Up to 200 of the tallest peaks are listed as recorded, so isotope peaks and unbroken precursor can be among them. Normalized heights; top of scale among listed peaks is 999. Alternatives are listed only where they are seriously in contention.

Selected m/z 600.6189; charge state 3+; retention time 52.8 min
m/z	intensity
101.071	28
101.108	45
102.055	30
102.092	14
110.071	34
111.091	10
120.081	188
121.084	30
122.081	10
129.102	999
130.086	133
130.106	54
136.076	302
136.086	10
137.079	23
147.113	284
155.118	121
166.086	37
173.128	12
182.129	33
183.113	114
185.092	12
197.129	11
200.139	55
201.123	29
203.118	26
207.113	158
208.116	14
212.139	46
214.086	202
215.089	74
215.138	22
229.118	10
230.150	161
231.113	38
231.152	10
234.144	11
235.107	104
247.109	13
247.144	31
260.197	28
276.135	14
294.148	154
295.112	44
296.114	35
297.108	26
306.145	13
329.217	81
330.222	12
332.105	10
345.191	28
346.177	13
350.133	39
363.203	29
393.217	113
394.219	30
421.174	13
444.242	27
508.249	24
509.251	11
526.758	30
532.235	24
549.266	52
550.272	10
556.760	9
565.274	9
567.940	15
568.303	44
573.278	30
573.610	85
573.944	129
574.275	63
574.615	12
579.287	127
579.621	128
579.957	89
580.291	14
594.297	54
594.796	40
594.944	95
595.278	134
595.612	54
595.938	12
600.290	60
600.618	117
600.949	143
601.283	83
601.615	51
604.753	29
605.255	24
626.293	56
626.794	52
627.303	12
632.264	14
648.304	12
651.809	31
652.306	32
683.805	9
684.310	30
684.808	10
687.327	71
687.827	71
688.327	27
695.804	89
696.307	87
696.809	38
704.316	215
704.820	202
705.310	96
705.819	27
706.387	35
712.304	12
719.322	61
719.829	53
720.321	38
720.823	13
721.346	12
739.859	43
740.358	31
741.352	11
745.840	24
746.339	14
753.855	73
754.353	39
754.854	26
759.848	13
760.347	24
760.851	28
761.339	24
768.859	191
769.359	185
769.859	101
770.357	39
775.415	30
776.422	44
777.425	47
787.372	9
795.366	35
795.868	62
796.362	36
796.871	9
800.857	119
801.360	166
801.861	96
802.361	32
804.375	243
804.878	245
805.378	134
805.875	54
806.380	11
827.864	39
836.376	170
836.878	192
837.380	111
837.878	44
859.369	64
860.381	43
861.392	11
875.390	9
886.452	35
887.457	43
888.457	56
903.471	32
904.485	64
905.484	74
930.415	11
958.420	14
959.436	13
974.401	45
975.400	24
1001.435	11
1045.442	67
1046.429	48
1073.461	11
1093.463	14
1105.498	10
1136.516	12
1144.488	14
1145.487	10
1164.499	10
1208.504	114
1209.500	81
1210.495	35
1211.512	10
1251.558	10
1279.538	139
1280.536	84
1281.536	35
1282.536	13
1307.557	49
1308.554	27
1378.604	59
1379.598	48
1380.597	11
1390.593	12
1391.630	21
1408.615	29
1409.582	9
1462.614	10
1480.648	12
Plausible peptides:
- KAYADFYRNYDVM(+15.99)K | near certain, 99%
Mods: oxidation on M13; Elemental formula: C82H118N20O24S; Error: +0.0 ppm; Intensity explained: 65%; Cleavages seen: 10 of 13; Neutral mass: 1798.835 Da; Residues the ladder does not order: F6-N9
Peak assignments:
147.11: y(1)
294.15: y(2)
393.22: y(3)
508.25: y(4)
626.29: y(9)²⁺
683.81: y(10)²⁺
719.32: y(11)²⁺
800.86: y(12)²⁺
836.38: y(13)²⁺
200.14: b(2)
363.20: b(3)
549.27: b(5)
565.27: b(9)²⁺
704.32: b(11)²⁺
753.86: b(12)²⁺
129.10: y(1)-H2O
130.09: y(1)-NH3
230.15: y(2)-CH4SO
276.14: y(2)-H2O
329.22: y(3)-CH4SO
444.24: y(4)-CH4SO
721.35: y(6)-CH4SO
594.30: y(9)-CH4SO²⁺
651.81: y(10)-CH4SO²⁺
687.33: y(11)-CH4SO²⁺
768.86: y(12)-CH4SO²⁺
804.38: y(13)-CH4SO²⁺
827.86: y(13)-NH3²⁺
182.13: b(2)-H2O
183.11: b(2)-NH3
345.19: b(3)-H2O
346.18: b(3)-NH3
532.24: b(5)-NH3
556.76: b(9)-NH3²⁺
1390.59: b(11)-NH3
695.80: b(11)-NH3²⁺
101.11: a(1)
579.29: parent-CH4SO³⁺
594.94: parent-NH3³⁺
600.62: parent³⁺
306.15: internal AYA
350.13: internal YAD
421.17: internal AYAD
120.08: Imm-F
136.08: Imm-Y
121.08: Imm-F iso1
130.11: y(1)-H2O iso1
137.08: Imm-Y iso1
231.15: y(2)-CH4SO iso1
330.22: y(3)-CH4SO iso1
394.22: y(3) iso1
509.25: y(4) iso1
550.27: b(5) iso1
579.62: parent-CH4SO³⁺ iso1
579.96: parent-CH4SO³⁺ iso2
580.29: parent-CH4SO³⁺ iso3
594.80: y(9)-CH4SO²⁺ iso1
595.28: parent-NH3³⁺ iso1
595.61: parent-NH3³⁺ iso2
600.95: parent³⁺ iso1
601.28: parent³⁺ iso2
601.62: parent³⁺ iso3
626.79: y(9)²⁺ iso1
652.31: y(10)-CH4SO²⁺ iso1
687.83: y(11)-CH4SO²⁺ iso1
688.33: y(11)-CH4SO²⁺ iso2
696.31: b(11)-NH3²⁺ iso1
696.81: b(11)-NH3²⁺ iso2
704.82: b(11)²⁺ iso1
719.83: y(11)²⁺ iso1
754.35: b(12)²⁺ iso1
754.85: b(12)²⁺ iso2
769.36: y(12)-CH4SO²⁺ iso1
769.86: y(12)-CH4SO²⁺ iso2
770.36: y(12)-CH4SO²⁺ iso3
801.36: y(12)²⁺ iso1
801.86: y(12)²⁺ iso2
802.36: y(12)²⁺ iso3
804.88: y(13)-CH4SO²⁺ iso1
805.38: y(13)-CH4SO²⁺ iso2
805.88: y(13)-CH4SO²⁺ iso3
836.88: y(13)²⁺ iso1
837.38: y(13)²⁺ iso2
837.88: y(13)²⁺ iso3

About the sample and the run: Source organism: Homo sapiens. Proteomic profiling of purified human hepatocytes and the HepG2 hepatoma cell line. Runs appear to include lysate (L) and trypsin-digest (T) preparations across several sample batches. Recorded for this sample: method: Q Exactive, LC-MS/MS. Cleaved with trypsin. Frag. method: HCD.